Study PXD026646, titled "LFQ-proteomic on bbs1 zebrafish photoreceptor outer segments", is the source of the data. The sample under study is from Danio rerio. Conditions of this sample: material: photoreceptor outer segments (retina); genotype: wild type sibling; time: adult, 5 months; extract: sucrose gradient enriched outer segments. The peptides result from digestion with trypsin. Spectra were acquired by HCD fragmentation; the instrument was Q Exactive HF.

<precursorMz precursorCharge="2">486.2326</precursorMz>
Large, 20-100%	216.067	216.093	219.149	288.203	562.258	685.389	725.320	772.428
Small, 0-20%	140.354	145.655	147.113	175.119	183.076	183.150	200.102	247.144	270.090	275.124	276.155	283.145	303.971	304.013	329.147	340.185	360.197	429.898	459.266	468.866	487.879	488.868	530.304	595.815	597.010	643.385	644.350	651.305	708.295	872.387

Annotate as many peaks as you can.
y6 = 725.320 | a2 = 219.149 | y5 = 562.258 | y7 = 872.387 | b2 = 247.144 | y1 = 175.119 | y6-NH3 = 708.295

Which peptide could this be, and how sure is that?
VFYGNTDR
Estimated probability: 98%

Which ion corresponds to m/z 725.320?
mz=725.320; ion=y6; description=the last 6 residues (YGNTDR), charge 1+